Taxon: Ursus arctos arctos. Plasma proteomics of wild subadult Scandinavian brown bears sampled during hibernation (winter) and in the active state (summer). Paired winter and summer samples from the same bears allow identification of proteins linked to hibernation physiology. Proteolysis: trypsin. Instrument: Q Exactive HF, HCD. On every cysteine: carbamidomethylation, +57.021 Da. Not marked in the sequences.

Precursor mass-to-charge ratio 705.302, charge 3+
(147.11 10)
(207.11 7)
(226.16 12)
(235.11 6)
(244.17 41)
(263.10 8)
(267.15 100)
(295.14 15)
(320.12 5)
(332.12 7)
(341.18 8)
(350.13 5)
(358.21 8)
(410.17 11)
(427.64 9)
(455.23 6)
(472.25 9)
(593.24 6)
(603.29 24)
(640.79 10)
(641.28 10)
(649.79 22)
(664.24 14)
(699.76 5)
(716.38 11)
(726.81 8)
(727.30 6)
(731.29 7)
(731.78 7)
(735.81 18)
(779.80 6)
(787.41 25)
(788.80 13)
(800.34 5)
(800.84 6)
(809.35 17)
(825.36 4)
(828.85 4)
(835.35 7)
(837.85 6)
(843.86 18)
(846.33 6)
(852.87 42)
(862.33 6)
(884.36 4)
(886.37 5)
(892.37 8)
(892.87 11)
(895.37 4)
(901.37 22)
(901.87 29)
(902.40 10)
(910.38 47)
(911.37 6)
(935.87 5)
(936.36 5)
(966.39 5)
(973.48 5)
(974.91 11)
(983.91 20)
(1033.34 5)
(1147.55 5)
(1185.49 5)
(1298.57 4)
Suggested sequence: FFDSFGDLSSADAIMNNPK and a calcium ion in place of two protons (+37.947 Da), position not fixed by the fragments
Match confidence: probable
Measured neutral mass: 2112.884 Da
Fragment matches: 267.15 a2; 910.38 y17++; 852.87 y16++; 244.17 y2; 901.87 y17-NH3++; 787.41 y7; 603.29 y5; 901.37 y17-H2O++; 649.79 y12++; 983.91 y18++; 735.81 y14++; 843.86 y16-H2O++; 809.35 y15++; 295.14 b2; 226.16 y2-H2O; 974.91 y18-H2O++; 410.17 b3; 716.38 y6; 640.79 y12-H2O++; 641.28 y12-NH3++; 147.11 y1; 472.25 y4; 341.18 y3-NH3; 263.10 FD internal; 726.81 y14-H2O++; 358.21 y3; 332.12 FDS-H2O internal; 207.11 SF-CO internal; 455.23 y4-NH3; 800.84 y15-NH3++; 235.11 SF internal; 727.30 y14-NH3++; 800.34 y15-H2O++; 1185.49 y11; 320.12 FGD internal; 350.13 FDS internal; 1298.57 y12